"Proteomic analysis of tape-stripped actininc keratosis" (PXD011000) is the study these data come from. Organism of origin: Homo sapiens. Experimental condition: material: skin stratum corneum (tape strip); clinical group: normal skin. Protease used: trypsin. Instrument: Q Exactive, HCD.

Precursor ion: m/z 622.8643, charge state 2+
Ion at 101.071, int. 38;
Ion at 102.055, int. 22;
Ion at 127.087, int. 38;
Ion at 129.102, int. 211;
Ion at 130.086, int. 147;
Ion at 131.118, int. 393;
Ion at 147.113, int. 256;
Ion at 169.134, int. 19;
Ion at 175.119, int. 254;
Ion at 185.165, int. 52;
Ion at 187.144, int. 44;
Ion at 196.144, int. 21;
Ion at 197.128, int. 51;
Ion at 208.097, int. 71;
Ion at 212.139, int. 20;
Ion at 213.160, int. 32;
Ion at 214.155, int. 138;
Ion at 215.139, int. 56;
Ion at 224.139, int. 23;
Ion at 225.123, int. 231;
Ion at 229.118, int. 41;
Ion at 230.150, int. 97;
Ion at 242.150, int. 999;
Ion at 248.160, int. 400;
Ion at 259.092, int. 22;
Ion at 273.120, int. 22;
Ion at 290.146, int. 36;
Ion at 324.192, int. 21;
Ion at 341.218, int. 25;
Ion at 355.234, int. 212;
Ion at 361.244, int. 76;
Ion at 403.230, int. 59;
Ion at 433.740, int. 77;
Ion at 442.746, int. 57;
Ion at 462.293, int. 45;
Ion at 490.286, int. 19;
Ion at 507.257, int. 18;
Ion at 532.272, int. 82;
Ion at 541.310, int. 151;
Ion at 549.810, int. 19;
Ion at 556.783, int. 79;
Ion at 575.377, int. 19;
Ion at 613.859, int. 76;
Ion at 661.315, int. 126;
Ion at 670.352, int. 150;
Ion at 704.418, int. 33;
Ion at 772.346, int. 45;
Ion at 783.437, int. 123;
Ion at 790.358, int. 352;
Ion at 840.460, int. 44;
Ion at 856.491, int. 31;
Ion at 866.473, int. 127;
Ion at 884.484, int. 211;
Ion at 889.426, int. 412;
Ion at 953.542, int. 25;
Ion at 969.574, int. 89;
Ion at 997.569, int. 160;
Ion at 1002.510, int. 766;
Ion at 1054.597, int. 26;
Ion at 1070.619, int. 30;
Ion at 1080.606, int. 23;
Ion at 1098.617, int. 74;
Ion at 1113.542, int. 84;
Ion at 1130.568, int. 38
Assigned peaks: y1 +K 147.11, y2 +T 248.16, y3 +L 361.24, y4 +T 462.29, y5 +L 575.38, y6 +E 704.42, b4 541.31, b5 +E 670.35, b6 +L 783.44, b7 +T 884.48, b7^2 442.75, b8 +L 997.57, b9 +T 1098.62, b9^2 549.81, y1-H2O 129.10, y1-NH3 130.09, y2-H2O 230.15, b7-H2O 866.47, b7-H2O^2 433.74, b8-H2O^2 490.29, b9-H2O 1080.61, a7 856.49, a8 969.57, a9 1070.62, precursor-H2O^2 613.86, imm. E 102.06
Ranked matches:
1) [Carbamidomethyl]-RVLDELTLTK (30%)
2) RVLD[Carbamidomethyl]ELTLTK (15%)
The fragments leave the site open.